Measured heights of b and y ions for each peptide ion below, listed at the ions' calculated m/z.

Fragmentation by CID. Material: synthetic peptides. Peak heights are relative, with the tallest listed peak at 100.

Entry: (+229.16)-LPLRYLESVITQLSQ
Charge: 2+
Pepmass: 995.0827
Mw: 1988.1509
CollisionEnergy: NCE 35
|m/e|RA|label|
|---|---|---|
|821.9901|100|b12++|
|922.0482|99|b14++|
|878.5322|94|b13++|
|1300.7826|40|b9+|
|1413.8667|35|b10+|
|1646.9113|26|y14+|
|707.4370|22|b10++|
|1114.6823|22|b7+|
|650.8950|15|b9++|
|343.2543|13|b1+|
|985.6396|12|b6+|
|757.9608|10|b11++|
|1514.9144|9|b11+|
|557.8447|6|b7++|
|872.5555|6|b5+|
|1642.9729|6|b12+|
|823.9592|5|y14++|
|576.2988|4|y5+|
|601.3608|4|b8++|
|689.3828|4|y6+|
|1201.7142|4|b8+|
|1756.0570|4|b13+|
|347.1925|3|y3+|
|475.2511|3|y4+|
|709.4922|3|b4+|
|875.4833|3|y8+|
|440.3070|2|b2+|
|1436.7744|2|y12+|
|1843.0891|2|b14+|
|553.3911|1|b3+|
|1117.6100|1|y10+|
$$$$

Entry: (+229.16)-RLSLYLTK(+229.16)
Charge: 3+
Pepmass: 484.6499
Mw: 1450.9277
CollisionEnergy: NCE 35
|m/e|RA|label|
|---|---|---|
|431.7710|100|b5++|
|477.3234|93|y2+|
|376.2757|44|y1+|
|590.4075|44|y3+|
|350.2394|15|b4++|
|538.8369|14|b7++|
|862.5348|14|b5+|
|753.4708|13|y4+|
|293.6974|10|b3++|
|699.4715|10|b4+|
|377.2390|7|y4++|
|488.3131|7|b6++|
|193.6393|4|b1++|
|239.1653|3|y2++|
|250.1813|3|b2++|
|586.3874|3|b3+|
|866.5549|3|y5+|
|295.7074|2|y3++|
|975.6189|2|b6+|
|1076.6665|2|b7+|
|386.2713|1|b1+|
$$$$

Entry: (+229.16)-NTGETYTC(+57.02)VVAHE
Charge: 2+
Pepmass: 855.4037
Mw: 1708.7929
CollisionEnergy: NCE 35
|m/e|RA|label|
|---|---|---|
|1425.6881|100|b11+|
|781.8772|91|b12++|
|1354.6510|71|b10+|
|1255.5826|34|b9+|
|356.1565|22|y3+|
|732.3726|22|b5+|
|815.3716|20|y7+|
|631.3249|19|b4+|
|714.3239|19|y6+|
|285.1194|18|y2+|
|895.4359|18|b6+|
|1156.5142|17|b8+|
|996.4836|15|b7+|
|978.4349|11|y8+|
|455.2249|10|y4+|
|489.7211|8|y8++|
|633.2770|8|y11++|
|1366.5944|6|y12+|
|554.2933|5|y5+|
|604.7662|5|y10++|
|683.8008|5|y12++|
|1079.4827|5|y9+|
|344.2131|4|b1+|
|445.2608|4|b2+|
|502.2823|4|b3+|
|1265.5466|4|y11+|
|357.6656|3|y6++|
|408.1895|2|y7++|
|1208.5253|1|y10+|
$$$$

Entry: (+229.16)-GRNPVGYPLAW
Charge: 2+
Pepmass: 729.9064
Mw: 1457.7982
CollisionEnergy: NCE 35
|m/e|RA|label|
|---|---|---|
|592.3429|100|b9++|
|627.8615|84|b10++|
|535.8008|47|b8++|
|973.5417|43|b7+|
|487.2745|30|b7++|
|486.2711|19|y4+|
|557.3357|9|b3+|
|753.4569|9|b5+|
|810.4783|9|b6+|
|276.1343|7|y2+|
|1183.6785|7|b9+|
|405.7428|6|b6++|
|1254.7156|6|b10+|
|706.3559|5|y6+|
|902.4771|5|y8+|
|443.2928|4|b2+|
|649.3344|4|y5+|
|377.2321|3|b5++|
|654.3885|2|b4+|
|389.2183|1|y3+|
$$$$

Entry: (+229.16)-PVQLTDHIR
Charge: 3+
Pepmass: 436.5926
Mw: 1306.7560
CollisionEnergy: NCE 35
|m/e|RA|label|
|---|---|---|
|554.3500|100|b3+|
|425.2619|91|y3+|
|641.3365|87|y5+|
|426.2914|79|b2+|
|540.2889|67|y4+|
|754.4206|36|y6+|
|321.1719|29|y5++|
|667.4340|28|b4+|
|377.7140|22|y6++|
|288.2030|17|y2+|
|175.1190|14|y1+|
|510.7874|14|b7++|
|567.3295|12|b8++|
|270.6481|11|y4++|
|883.5087|9|b6+|
|768.4817|3|b5+|
|327.2230|2|b1+|
|491.2774|2|y8++|
|882.4792|1|y7+|
$$$$

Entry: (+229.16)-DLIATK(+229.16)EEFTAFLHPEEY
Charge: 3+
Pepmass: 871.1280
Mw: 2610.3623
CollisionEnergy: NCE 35
|m/e|RA|label|
|---|---|---|
|969.5530|100|b13++|
|913.0110|85|b12++|
|1038.0825|59|b14++|
|839.4768|38|b11++|
|537.2191|23|y4+|
|615.3789|6|b7++|
|679.9002|6|b8++|
|753.4344|6|b9++|
|803.9583|6|b10++|
|345.1971|3|b1+|
|571.3653|3|b3+|
|674.2780|3|y5+|
|1134.0935|3|y17++|
|458.2812|2|b2+|
|550.8576|2|b6++|
|553.7613|2|y9++|
|787.3621|2|y6+|
|1229.7506|2|b7+|
|1938.0989|2|b13+|
|311.1237|1|y2+|
|642.4024|1|b4+|
|743.4501|1|b5+|
|934.4305|1|y7+|
|934.9670|1|y13++|
|1077.5515|1|y16++|
|1253.5837|1|y10+|
$$$$

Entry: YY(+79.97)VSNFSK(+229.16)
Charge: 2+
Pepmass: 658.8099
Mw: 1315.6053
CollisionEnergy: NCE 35
|m/e|RA|label|
|---|---|---|
|610.3762|100|y3+|
|463.3078|89|y2+|
|376.2757|64|y1+|
|811.4511|53|y5+|
|407.1003|45|b2+|
|506.1687|43|b3+|
|910.5195|41|y6+|
|854.3121|40|b6+|
|593.2007|27|b4+|
|724.4191|26|y4+|
|941.3441|21|b7+|
|707.2437|16|b5+|
|577.2783|13|y7++|
|455.7634|4|y6++|
$$$$

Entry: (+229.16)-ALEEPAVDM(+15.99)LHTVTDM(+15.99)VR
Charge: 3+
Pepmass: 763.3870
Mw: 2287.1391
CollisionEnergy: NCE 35
|m/e|RA|label|
|---|---|---|
|736.3658|100|y6+|
|934.4691|27|b15++|
|672.3766|23|b4+|
|837.4135|23|y7+|
|776.8976|13|b12++|
|840.4664|13|b6+|
|974.4724|13|y8+|
|1054.5618|13|b8+|
|421.2228|10|y3+|
|617.7996|10|y10++|
|726.3737|10|b11++|
|939.5349|10|b7+|
|487.7398|7|y8++|
|543.3340|7|b3+|
|637.2974|7|y5+|
|808.8922|7|y14++|
|1057.5210|7|b17++|
|1314.6813|7|b10+|
|536.2497|3|y4+|
|544.2819|3|y9++|
|675.3130|3|y11++|
|724.8472|3|y12++|
|826.4318|3|b13++|
|1007.9868|3|b16++|
|1201.5972|3|b9+|
$$$$

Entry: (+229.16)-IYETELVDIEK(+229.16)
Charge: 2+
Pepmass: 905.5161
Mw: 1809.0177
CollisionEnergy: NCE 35
|m/e|RA|label|
|---|---|---|
|618.4024|100|y3+|
|1192.6299|81|b8+|
|865.4504|50|b5+|
|733.4293|49|y4+|
|978.5345|37|b6+|
|1077.6029|36|b7+|
|1467.7780|34|y10+|
|1175.6721|33|y8+|
|376.2757|31|y1+|
|635.3602|30|b3+|
|832.4977|30|y5+|
|945.5818|27|y6+|
|1305.7140|26|b9+|
|505.3183|20|y2+|
|506.3176|19|b2+|
|734.3926|19|y10++|
|343.2543|17|b1+|
|1434.7566|17|b10+|
|1074.6244|16|y7+|
|736.4079|13|b4+|
|1304.7147|11|y9+|
$$$$